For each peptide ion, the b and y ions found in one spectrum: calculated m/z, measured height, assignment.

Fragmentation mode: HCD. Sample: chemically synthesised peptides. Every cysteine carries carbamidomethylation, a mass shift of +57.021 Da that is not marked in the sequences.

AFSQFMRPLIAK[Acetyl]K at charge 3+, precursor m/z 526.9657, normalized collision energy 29
147.113(9) <y1>
159.113(1) <y2++>
219.113(16) <b2>
306.145(2) <b3>
317.218(7) <y2>
388.255(5) <y3>
434.292(1) <y7++>
499.813(9) <y8++>
501.340(3) <y4>
573.347(22) <y9++>
637.376(15) <y10++>
680.892(100) <y11++>
711.476(4) <y6>
754.426(7) <y12++>
1145.686(2) <y9>

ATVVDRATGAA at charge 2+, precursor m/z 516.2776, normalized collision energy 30
161.092(7) <y2>
173.092(32) <b2>
218.114(5) <y3>
272.160(9) <b3>
319.161(2) <y4>
321.682(2) <b6++>
371.229(2) <b4>
407.725(2) <b8++>
430.235(4) <y9++>
436.235(4) <b9++>
471.754(5) <b10++>
546.299(7) <y6>
642.357(10) <b6>
661.326(53) <y7>
713.394(6) <b7>
760.395(100) <y8>
814.442(13) <b8>
859.463(58) <y9>
871.463(17) <b9>
942.500(7) <b10>
960.511(3) <y10>

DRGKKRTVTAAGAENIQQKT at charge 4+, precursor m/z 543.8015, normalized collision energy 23
120.066(18) <y1>
248.160(22) <y2>
252.642(5) <y4++>
309.184(9) <y5++>
366.206(14) <y6++>
376.219(19) <y3>
395.567(15) <b11+++>
414.574(14) <b12+++>
430.727(8) <y7++>
438.253(66) <b13+++>
466.246(5) <y8++>
481.267(90) <b14+++>
494.757(4) <y9++>
504.278(57) <y4>
519.281(95) <b15+++>
521.809(2) <b9++>
556.976(56) <b16+++>
592.847(29) <b11++>
599.662(33) <b17+++>
617.362(18) <y5>
621.357(40) <b12++>
642.349(43) <b18+++>
656.876(68) <b13++>
685.047(44) <b19+++>
721.397(50) <b14++>
731.405(34) <y6>
778.419(100) <b15++>
834.961(18) <b16++>
860.447(10) <y7>
898.990(8) <b17++>
963.019(7) <b18++>

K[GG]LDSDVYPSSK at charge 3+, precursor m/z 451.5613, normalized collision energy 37
147.113(13) <y1>
209.618(15) <y4++>
234.145(34) <y2>
291.150(2) <y5++>
321.177(39) <y3>
356.229(10) <b2>
418.230(100) <y4>
471.256(13) <b3>
558.288(5) <b4>
560.269(1) <b9++>
581.293(22) <y5>
673.315(25) <b5>
680.361(3) <y6>
772.384(15) <b6>

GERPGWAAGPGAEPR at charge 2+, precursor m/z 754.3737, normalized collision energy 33
175.119(1) <y1>
272.172(16) <y2>
343.172(4) <b3>
583.291(1) <y12++>
661.342(3) <y13++>
683.347(2) <y7>
754.384(100) <y8>
825.421(2) <y9>
1165.575(5) <y12>
1236.576(10) <b13>

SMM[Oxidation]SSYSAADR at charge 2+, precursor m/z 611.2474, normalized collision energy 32
175.119(21) <y1>
219.080(19) <b2>
290.146(4) <y2>
361.183(9) <y3>
366.115(16) <b3>
432.220(15) <y4>
453.147(2) <b4>
502.211(10) <y9++>
519.252(44) <y5>
567.731(2) <y10++>
682.315(44) <y6>
769.348(48) <y7>
856.380(100) <y8>
1003.415(31) <y9>

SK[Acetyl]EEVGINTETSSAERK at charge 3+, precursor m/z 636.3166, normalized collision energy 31
147.113(4) <y1>
258.145(76) <b2>
303.214(9) <y2>
339.182(1) <y6++>
387.187(32) <b3>
389.706(7) <y7++>
432.257(4) <y3>
450.227(1) <b8++>
454.228(5) <y8++>
500.751(6) <b9++>
503.294(7) <y4>
504.751(8) <y9++>
516.230(15) <b4>
561.773(21) <y10++>
590.326(15) <y5>
615.298(6) <b5>
618.315(13) <y11++>
646.826(63) <y12++>
672.320(13) <b6>
677.358(33) <y6>
696.360(52) <y13++>
760.881(42) <y14++>
778.405(58) <y7>
785.404(8) <b7>
825.402(100) <y15++>
907.448(30) <y8>
910.455(1) <y16++>
1000.495(2) <b9>
1008.496(27) <y9>
1122.539(42) <y10>
1235.623(5) <y11>
1292.644(16) <y12>
1391.713(1) <y13>

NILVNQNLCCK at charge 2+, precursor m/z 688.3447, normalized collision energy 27
147.113(7) <y1>
228.134(93) <b2>
307.143(14) <y2>
341.218(73) <b3>
440.287(14) <b4>
467.174(28) <y3>
468.705(7) <y7++>
518.239(3) <y8++>
554.330(2) <b5>
574.781(14) <y9++>
580.258(11) <y4>
631.323(11) <y10++>
682.388(3) <b6>
694.301(25) <y5>
822.360(16) <y6>
909.515(3) <b8>
936.403(100) <y7>
1035.471(86) <y8>
1148.555(92) <y9>

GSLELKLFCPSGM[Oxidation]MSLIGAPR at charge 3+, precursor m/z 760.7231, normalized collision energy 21
258.145(3) <b3>
272.172(31) <y2>
313.703(3) <y6++>
343.209(17) <y3>
387.187(10) <b4>
400.230(82) <y4>
496.257(6) <y9++>
500.271(11) <b5>
513.314(53) <y5>
524.778(12) <b9++>
573.305(3) <b10++>
616.821(100) <b11++>
626.398(20) <y6>
628.366(6) <b6>
645.332(6) <b12++>
696.825(50) <y13++>
713.430(48) <y7>
718.849(19) <b13++>
741.451(14) <b7>
770.359(6) <y14++>
784.370(9) <b14++>
826.901(3) <y15++>
827.885(18) <b15++>
844.471(26) <y8>
884.428(15) <b16++>
888.519(38) <b8>
890.949(9) <y16++>
940.970(11) <b17++>
947.491(10) <y17++>
969.480(7) <b18++>
991.506(12) <y9>
1004.999(6) <b19++>
1012.012(12) <y18++>
1048.528(70) <y10>
1135.560(5) <y11>
1232.634(21) <b11>
1289.656(4) <b12>